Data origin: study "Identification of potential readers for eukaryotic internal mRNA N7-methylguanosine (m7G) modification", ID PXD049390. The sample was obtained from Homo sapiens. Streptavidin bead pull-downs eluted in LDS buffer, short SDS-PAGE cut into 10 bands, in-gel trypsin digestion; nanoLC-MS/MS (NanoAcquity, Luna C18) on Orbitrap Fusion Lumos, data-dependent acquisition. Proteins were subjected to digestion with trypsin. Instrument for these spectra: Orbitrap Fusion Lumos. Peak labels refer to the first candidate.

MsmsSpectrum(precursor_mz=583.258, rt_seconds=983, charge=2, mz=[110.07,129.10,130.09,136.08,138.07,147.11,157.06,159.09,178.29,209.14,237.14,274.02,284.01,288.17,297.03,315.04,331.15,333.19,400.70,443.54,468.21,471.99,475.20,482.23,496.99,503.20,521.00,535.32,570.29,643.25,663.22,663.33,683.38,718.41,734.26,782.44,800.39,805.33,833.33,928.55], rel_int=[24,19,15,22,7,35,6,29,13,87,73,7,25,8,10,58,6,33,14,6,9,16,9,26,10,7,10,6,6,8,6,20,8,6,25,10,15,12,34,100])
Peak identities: 147.11 -> y1 | 833.33 -> b7 | 333.19 -> y2 | 159.09 -> W immonium | 482.23 -> y7++ | 734.26 -> b6 | 110.07 -> H immonium | 136.08 -> Y immonium | 663.33 -> y5 | 129.10 -> y1-H2O | 130.09 -> y1-NH3 | 800.39 -> y6 | 400.70 -> y6++ | 805.33 -> a7 | 468.21 -> HC[Carbamidomethyl]AV internal | 475.20 -> a4 | 503.20 -> b4 | 331.15 -> C[Carbamidomethyl]AV internal | 663.22 -> b5
ID: SDYHC[Carbamidomethyl]AVWK
Chance of being right: 99%
PTMs: carbamidomethylation on C5
Theoretical neutral mass: 1164.5022 Da
Matched intensity: 43%
Backbone bonds with an ion: 7 of 8
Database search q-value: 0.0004
Protein: TATA box-binding protein-associated factor RNA polymerase I subunit C (TAF1C, Q15572)
Protein's organism: Homo sapiens
Observed mass: 1164.501 Da
Order not shown by the fragments: S1-D2